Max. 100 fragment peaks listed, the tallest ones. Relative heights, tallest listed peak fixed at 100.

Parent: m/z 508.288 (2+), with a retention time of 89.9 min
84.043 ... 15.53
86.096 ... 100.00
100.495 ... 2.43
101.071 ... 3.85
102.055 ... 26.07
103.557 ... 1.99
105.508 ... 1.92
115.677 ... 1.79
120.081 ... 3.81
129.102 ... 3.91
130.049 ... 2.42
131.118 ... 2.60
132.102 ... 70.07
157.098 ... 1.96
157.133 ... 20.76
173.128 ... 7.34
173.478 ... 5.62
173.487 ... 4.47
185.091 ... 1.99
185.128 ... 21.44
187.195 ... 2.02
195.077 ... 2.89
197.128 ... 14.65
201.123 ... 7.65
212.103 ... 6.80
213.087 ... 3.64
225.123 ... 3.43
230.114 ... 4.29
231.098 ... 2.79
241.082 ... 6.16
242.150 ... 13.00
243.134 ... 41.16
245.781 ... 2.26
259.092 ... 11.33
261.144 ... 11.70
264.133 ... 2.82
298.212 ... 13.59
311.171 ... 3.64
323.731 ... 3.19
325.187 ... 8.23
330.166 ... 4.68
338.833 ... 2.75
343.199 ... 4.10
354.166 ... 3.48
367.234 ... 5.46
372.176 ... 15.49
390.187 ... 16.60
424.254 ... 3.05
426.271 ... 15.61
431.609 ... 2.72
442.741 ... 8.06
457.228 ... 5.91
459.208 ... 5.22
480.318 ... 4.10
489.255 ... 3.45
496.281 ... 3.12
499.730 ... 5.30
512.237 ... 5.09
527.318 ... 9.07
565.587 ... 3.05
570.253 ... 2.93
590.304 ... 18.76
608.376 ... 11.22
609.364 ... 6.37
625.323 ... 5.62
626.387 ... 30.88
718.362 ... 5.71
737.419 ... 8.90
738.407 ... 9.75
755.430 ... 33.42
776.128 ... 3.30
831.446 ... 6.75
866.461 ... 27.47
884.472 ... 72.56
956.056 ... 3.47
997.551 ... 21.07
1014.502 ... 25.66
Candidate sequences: {"ALLQTVEEL": "almost certain"}
Modified residues: none | Theoretical neutral mass: 1014.5597 Da | Share of listed intensity explained: 77% | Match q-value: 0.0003 | Protein: TBC1 domain family member 1 (TBC1D1, Q86TI0) | Neutral mass: 1014.561 Da | Residues the ladder does not order: A1-L2
Labelled peaks:
86.096  immonium L/I
101.071  immonium Q
102.055  immonium E
132.102  y1
157.133  a2
173.128  internal-TV-CO
185.128  b2
201.123  internal-TV
212.103  internal-QT-H2O
230.114  internal-QT
231.098  internal-EE-CO
241.082  internal-EE-H2O
242.150  internal-LQ
243.134  y2-H2O
259.092  internal-EE
261.144  y2
298.212  b3
325.187  internal-LQT-H2O
330.166  internal-TVE
343.199  internal-LQT
372.176  y3-H2O
390.187  y3
426.271  b4
459.208  internal-TVEE
489.255  y4
527.318  b5
590.304  y5
608.376  b6-H2O
609.364  b6-NH3
626.387  b6
718.362  y6
737.419  b7-H2O
738.407  b7-NH3
755.430  b7
831.446  y7
866.461  b8-H2O
884.472  b8

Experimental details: organism=Homo sapiens. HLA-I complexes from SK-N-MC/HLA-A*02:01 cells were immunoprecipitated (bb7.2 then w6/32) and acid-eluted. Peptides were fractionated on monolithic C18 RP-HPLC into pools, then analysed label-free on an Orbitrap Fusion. Conditions of this sample: run type: fraction series; strain: SK-N-MC expressing HLA-A*02:01; material: cells; health: Ewing sarcoma; treatment: untreated; extract: HLA class I peptides (bb7.2 immunoprecipitation); fraction: 10. Digestion: none; peptides measured without protease treatment. The instrument used was Orbitrap Fusion.